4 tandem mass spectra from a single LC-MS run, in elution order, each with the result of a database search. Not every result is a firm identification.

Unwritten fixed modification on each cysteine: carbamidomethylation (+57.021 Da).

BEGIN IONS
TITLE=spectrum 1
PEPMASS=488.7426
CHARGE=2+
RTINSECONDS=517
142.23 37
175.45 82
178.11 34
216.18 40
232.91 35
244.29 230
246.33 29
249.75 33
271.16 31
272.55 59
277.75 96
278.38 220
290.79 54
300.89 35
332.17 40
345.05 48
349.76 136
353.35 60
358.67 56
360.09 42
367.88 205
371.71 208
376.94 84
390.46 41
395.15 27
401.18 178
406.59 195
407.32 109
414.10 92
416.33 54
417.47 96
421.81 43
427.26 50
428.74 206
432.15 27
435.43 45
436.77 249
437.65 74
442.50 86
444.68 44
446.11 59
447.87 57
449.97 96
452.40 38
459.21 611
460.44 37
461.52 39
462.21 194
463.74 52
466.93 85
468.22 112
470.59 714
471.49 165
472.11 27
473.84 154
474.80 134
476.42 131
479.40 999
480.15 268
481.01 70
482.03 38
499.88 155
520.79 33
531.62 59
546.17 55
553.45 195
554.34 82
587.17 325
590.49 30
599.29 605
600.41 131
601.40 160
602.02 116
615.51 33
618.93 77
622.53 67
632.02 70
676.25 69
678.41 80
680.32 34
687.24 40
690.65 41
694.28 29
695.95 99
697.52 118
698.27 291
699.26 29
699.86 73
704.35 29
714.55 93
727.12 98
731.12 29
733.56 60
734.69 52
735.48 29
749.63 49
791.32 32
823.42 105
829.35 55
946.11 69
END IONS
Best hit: none found

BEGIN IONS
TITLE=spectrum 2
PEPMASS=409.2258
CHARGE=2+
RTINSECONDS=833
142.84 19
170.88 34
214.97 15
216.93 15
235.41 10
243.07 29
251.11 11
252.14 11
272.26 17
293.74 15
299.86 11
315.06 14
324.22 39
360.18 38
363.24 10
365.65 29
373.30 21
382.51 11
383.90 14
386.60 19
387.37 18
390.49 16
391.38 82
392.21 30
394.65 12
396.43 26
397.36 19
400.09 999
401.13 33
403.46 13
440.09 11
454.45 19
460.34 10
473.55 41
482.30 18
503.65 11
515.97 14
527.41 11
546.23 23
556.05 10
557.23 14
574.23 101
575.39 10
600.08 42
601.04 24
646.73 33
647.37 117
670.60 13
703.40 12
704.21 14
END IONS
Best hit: GLTDAVNK
Certainty: 40%
Competing matches: other, probability 60%
Peak identities: 243.07 y2-18 | 324.22 y6^2+ | 360.18 y3 | 400.09 precursor-18^2+ | 546.23 y5 | 647.37 y6

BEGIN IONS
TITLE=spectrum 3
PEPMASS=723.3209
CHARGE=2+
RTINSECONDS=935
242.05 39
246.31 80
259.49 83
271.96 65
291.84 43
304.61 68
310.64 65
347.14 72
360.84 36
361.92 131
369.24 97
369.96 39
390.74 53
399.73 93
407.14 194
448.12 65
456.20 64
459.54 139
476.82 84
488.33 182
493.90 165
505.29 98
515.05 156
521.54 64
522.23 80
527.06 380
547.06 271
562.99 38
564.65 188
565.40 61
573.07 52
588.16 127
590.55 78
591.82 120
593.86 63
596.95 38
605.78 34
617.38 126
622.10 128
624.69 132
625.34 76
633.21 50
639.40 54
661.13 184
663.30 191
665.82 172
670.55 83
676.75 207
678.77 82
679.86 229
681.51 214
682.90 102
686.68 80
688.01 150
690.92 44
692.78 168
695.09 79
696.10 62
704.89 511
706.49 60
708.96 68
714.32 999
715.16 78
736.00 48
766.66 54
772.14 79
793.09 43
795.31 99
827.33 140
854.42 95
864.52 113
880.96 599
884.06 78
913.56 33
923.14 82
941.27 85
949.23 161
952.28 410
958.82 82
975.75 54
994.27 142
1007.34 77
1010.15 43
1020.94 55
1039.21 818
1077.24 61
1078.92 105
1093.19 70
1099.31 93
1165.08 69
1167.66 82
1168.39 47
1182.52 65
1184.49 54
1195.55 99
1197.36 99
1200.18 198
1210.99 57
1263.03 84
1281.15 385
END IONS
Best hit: DAGFSSDM(ox)NSATVK
Certainty: 95%
Mass error: +9.1 ppm
Peak identities: 347.14 y3 | 547.06 b6-18 | 665.82 y13^2+ | 679.86 b7 | 714.32 precursor-18^2+ | 880.96 y8 | 923.14 b9-18 | 1010.15 b10-18 | 1099.31 b11 | 1200.18 b12 | 1281.15 b13-18

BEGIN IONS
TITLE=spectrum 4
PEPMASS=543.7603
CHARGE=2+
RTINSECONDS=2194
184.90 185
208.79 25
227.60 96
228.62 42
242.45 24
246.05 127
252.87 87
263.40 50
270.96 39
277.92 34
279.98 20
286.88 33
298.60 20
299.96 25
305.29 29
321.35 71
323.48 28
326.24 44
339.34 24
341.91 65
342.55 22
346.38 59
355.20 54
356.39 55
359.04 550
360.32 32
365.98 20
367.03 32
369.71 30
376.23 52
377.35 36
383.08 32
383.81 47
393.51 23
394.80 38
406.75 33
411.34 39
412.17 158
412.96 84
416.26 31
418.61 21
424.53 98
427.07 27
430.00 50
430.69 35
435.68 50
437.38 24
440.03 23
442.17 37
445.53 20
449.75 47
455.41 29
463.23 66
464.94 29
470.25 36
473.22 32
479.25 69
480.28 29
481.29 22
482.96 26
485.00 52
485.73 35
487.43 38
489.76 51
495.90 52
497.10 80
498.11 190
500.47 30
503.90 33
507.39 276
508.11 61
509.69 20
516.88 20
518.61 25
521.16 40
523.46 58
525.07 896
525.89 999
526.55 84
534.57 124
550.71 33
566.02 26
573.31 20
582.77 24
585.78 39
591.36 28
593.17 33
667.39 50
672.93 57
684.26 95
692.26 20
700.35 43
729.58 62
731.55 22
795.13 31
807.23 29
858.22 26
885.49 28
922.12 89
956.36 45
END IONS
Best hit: VGVFTSTDNF
Certainty: 45%
Competing matches: other, probability 55%
Peak identities: 279.98 y2 | 534.57 precursor-18^2+ | 573.31 b6-18 | 591.36 b6 | 684.26 y6

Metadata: Proteins were subjected to digestion with trypsin. These are CID spectra acquired on LTQ Orbitrap. Fragment masses are of low resolution, good to about 0.5 m/z.